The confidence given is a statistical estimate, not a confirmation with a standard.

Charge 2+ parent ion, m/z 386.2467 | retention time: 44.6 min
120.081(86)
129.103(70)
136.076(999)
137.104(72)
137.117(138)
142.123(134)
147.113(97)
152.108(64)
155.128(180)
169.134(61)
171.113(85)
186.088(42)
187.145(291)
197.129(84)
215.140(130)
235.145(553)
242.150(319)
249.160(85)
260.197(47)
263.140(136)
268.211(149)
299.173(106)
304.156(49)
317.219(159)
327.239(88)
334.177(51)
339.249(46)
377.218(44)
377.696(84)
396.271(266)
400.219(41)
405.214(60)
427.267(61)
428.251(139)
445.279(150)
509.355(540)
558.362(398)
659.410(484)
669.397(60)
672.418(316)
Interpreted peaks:
y1: 155.128
y2: 268.211
y3: 339.249
y4: 396.271
y5: 509.355
y6: 672.418
b2: 263.140
y1-H2O: 137.117
a2: 235.145
int. LG: 171.113
int. LGA: 242.150
int. YLG: 334.177
int. YLGA: 405.214
imm(Y): 136.076
Best hit: VYLGALK[Label:13C(6)15N(2)] (confident, 99%)
PTMs: a heavy SILAC label on K7; Calculated mass: 770.4782 Da; Matched intensity: 55%; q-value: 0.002; Neutral mass: 770.479 Da; Order not shown by the fragments: none

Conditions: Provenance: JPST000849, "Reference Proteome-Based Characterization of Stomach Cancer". The specimen is from Homo sapiens. Quantitative proteomic characterization of stomach (gastric) cancer cell lines using a SILAC-labelled reference proteome as an internal standard. Several gastric cancer cell lines (SNU-1, SNU-5, SNU-16, MKN-45, MKN-74) were analysed with replicates and peptide fractionation. The sample: strain: MKN-74; material: cells; health: stomach cancer; fraction: fraction 7. The proteins underwent trypsin digestion. The mass spectrometer used was Q Exactive, with HCD as the fragmentation method.